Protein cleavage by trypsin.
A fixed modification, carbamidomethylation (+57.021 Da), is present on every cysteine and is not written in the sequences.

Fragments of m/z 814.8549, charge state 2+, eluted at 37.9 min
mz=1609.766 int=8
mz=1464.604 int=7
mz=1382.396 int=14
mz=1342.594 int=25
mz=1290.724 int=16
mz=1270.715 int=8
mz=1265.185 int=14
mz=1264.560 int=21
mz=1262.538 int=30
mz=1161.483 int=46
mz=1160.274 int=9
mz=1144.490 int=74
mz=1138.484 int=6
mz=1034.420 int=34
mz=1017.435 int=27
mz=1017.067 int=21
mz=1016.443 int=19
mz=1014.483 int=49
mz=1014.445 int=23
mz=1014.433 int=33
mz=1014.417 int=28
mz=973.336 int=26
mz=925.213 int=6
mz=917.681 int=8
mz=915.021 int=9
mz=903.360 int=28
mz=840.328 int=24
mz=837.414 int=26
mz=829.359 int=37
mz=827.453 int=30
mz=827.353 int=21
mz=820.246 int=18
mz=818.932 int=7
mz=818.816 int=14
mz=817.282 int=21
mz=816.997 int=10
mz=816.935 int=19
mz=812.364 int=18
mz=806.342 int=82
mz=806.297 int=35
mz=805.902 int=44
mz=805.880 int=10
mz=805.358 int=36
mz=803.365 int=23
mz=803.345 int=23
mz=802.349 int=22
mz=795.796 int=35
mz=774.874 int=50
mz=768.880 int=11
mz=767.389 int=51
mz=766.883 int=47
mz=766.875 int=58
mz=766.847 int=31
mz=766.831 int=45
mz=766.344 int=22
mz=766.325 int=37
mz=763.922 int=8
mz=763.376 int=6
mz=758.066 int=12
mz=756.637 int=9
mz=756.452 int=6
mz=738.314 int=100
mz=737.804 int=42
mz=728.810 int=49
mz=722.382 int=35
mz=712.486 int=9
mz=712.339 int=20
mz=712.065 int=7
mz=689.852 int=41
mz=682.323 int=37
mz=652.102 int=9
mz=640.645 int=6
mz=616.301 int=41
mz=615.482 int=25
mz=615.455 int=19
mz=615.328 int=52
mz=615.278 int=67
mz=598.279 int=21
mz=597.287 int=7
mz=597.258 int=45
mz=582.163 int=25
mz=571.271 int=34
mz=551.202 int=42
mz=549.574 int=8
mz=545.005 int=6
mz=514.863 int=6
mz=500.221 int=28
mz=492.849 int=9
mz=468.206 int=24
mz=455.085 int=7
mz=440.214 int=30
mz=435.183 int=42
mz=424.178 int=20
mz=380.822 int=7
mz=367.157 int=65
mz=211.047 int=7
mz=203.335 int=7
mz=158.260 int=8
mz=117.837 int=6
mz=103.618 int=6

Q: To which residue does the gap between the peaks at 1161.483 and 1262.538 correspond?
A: Observed 101.055, residue mass 101.048, matched to threonine (T).

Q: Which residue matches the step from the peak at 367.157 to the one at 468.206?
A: The distance between the peaks is 101.049, which fits the residue mass of threonine (T), 101.048.

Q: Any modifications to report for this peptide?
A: Yes. Mods: phosphorylation on Y9.

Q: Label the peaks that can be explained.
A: 367.157 = b4 | 440.214 = a5 | 468.206 = b5 | 597.258 = b6-H2O | 615.278 = b6 | 712.339 = b7 | 728.810 = y12-H2O^2 | 737.804 = y12^2 | 766.325 = y13^2 | 766.831 = y13^2 M+1 | 802.349 = y6 | 806.342 = parent-NH3^2 | 827.353 = b8 | 1014.433 = y8 | 1144.490 = y9-NH3 | 1161.483 = y9 | 1262.538 = y10

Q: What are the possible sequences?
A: PGPDTFPDY[Phospho]GDVLR, 99%

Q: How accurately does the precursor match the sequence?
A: Expected m/z 814.8533; deviation +2.0 ppm.

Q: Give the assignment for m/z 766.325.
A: The ion y13^2 gives the peak at m/z 766.325; it corresponds to the last 13 residues (GPDTFPDYGDVLR), charge 2+.